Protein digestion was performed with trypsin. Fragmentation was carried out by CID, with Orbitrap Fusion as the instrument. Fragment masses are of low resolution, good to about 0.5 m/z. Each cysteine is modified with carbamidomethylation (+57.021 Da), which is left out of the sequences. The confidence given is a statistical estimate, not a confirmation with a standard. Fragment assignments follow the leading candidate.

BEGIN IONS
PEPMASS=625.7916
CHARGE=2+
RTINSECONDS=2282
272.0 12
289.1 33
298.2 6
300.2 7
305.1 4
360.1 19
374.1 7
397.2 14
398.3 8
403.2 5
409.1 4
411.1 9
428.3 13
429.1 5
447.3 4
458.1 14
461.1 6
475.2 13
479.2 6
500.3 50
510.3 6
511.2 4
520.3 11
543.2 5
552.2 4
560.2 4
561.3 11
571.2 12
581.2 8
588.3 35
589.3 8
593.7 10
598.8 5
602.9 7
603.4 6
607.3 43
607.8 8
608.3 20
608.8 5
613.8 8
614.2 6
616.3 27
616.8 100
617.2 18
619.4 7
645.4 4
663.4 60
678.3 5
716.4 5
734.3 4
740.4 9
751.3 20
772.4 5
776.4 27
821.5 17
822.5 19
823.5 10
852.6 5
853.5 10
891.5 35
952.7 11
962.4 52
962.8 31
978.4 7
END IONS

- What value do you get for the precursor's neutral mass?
  Computed: 1249.569 Da. Method: (m/z − 1.00728) × 2.

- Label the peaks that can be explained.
    403.2 y4+
  500.3 y5+ +P
  663.4 y6+ +Y
  776.4 y7+ +I
  891.5 y8+ +D
  360.1 b3+ +CQA
  475.2 b4+ +D
  588.3 b5+ +I
  751.3 b6+ +Y
  645.4 y6-H2O+
  272.0 b2-NH3+
  458.1 b4-NH3+
  571.2 b5-NH3+
  734.3 b6-NH3+
  560.2 a5+
  289.1 b2+ or y3+
  962.4 y9+ or b8+
  616.8 precursor-H2O++
  589.3 b5+ iso1

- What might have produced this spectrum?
  CQADIYPNAAK (high)

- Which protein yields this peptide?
  Uncharacterized protein (AB1Y20_009172, A0AB34K3F7), residues 154 to 164.